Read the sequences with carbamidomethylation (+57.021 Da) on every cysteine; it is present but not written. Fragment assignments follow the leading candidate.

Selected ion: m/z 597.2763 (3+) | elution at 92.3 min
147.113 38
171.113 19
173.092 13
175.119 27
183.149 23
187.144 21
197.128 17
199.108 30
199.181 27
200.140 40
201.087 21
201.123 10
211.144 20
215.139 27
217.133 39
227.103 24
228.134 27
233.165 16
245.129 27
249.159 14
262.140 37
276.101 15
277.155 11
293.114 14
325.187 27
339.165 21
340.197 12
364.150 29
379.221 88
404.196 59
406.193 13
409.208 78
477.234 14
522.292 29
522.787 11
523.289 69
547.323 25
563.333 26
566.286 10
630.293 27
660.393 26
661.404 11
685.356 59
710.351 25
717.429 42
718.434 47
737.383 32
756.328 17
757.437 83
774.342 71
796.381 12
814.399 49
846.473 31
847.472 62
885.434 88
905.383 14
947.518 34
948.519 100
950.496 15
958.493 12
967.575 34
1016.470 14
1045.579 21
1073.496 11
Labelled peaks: 147.113 [y1 +K]; 262.140 [y2 +D]; 409.208 [y3 +F]; 522.292 [y4 +L]; 685.356 [y5 +Y]; 814.399 [y6 +E]; 885.434 [y7 +A]; 1016.470 [y8 +M]; 1073.496 [y9 +G]; 404.196 [b4]; 630.293 [b6 +PE]; 774.342 [b8 +SG]; 905.383 [b9 +M]; 796.381 [y6-H2O]; 340.197 [b4-CH4SO]; 710.351 [b8-CH4SO]; 756.328 [b8-H2O]; 276.101 [internal M[+15.9949]GA]; 364.150 [internal AEY]; 406.193 [internal EYL]; 477.234 [internal AEYL]
Possible sequences:
* KM[+15.9949]GAPESGMAEYLFDK (99%)
Modified residues: oxidation on M2
Calculated monoisotopic mass: 1788.8063 Da
Error: +0.5 ppm
Matched intensity: 36%
Order taken from the database: K1-A4, P5-E6
Likely co-fragmented peptide: NLPLPPPPPPR [z=2] - 175.119 [y1]; 228.134 [b2]; 325.187 [b3]; 563.333 [y5]; 757.437 [y7]; 967.575 [y9]

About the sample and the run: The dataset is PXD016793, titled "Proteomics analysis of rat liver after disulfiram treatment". Source organism: Rattus norvegicus. The sample: strain: Sprague-Dawley; material: liver; treatment: disulfiram; dose: 100 mg/kg body weight; medium: standard diet; time: 12 weeks. Cleaved with trypsin. Data were collected with HCD fragmentation on Q Exactive.